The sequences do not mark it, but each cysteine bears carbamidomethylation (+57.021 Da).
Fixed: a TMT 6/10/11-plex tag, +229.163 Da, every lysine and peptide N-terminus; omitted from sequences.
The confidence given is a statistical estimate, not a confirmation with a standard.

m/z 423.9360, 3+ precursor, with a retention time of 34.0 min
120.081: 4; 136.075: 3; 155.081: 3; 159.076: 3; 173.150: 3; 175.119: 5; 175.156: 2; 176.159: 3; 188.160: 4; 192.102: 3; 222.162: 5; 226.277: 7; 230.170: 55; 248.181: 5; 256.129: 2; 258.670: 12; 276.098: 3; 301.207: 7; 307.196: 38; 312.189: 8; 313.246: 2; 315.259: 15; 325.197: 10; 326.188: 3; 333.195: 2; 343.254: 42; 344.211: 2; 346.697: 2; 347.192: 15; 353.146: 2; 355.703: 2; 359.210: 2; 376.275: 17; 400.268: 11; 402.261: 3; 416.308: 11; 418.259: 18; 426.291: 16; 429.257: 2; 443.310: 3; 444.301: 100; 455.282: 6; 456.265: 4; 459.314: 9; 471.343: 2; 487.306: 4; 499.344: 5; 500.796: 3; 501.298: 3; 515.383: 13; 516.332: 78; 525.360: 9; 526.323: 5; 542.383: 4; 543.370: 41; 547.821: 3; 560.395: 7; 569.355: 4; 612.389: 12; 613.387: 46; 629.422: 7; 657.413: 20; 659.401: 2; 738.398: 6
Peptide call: LTVNPGT(-18.01)K
Certainty: very likely
Mods: dehydration on T7
Monoisotopic mass: 1268.7858 Da
Matched intensity: 72%
Bonds covered: 7 of 7
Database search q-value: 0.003
Taxon: Homo sapiens
Measured neutral mass: 1268.786 Da
Order not fixed by the main ion series: none
Fragment matches: b2 = 444.30, y3 = 516.33, tag ion = 230.17, y4 = 613.39, b1 = 343.25, b3 = 543.37, y4(2+) = 307.20, b4 = 657.41, prec-NH3(3+) = 418.26, y1 = 376.28, b2-H2O = 426.29, a1 = 315.26, y3(2+) = 258.67, a2 = 416.31, b3-H2O = 525.36, y2 = 459.31, a4 = 629.42, int PG = 155.08, y5-NH3(2+) = 355.70

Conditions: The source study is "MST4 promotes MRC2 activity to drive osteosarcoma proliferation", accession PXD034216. Sample from Homo sapiens. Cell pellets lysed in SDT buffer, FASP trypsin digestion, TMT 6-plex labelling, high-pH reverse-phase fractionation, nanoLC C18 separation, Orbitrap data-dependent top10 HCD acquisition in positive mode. Sample details: strain: SaOS-2; material: osteosarcoma cells; tmt mix: MST4 overexpression and empty vector control, three replicates each. The protease used was trypsin. These are HCD spectra acquired on Orbitrap Fusion.